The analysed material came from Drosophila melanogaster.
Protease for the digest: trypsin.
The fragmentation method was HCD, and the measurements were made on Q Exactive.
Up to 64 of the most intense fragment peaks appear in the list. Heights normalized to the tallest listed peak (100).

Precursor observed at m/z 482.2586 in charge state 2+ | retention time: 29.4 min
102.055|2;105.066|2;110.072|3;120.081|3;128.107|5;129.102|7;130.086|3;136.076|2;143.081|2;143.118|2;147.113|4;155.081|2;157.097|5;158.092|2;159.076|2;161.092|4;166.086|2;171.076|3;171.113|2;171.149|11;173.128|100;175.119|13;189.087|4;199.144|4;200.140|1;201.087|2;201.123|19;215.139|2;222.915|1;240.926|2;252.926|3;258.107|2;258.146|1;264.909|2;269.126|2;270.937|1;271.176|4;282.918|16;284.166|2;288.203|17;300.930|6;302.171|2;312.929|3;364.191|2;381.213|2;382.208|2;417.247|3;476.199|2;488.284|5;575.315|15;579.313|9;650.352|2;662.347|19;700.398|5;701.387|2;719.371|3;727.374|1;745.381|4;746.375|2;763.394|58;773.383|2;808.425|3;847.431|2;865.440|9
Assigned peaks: y1 = 175.119, y2 = 288.203, y3 = 417.247, y4 = 488.284, y5 = 575.315, y6 = 662.347, y7 = 763.394, b2 = 201.123, b3 = 302.171, y1-NH3 = 158.092, y2-NH3 = 271.176, y7-H2O = 745.381, y7-NH3 = 746.375, a2 = 173.128, int SA = 159.076, int TS-CO = 161.092, int TS-H2O = 171.076, int TS = 189.087, int AE = 201.087, int IT = 215.139, imm(E) = 102.055
Proposed peptide: SITSSAEIR
Confidence: 99%
Modifications: none
Error: -0.7 ppm
Backbone bonds with an ion: 7 of 8
Observed mass: 962.503 Da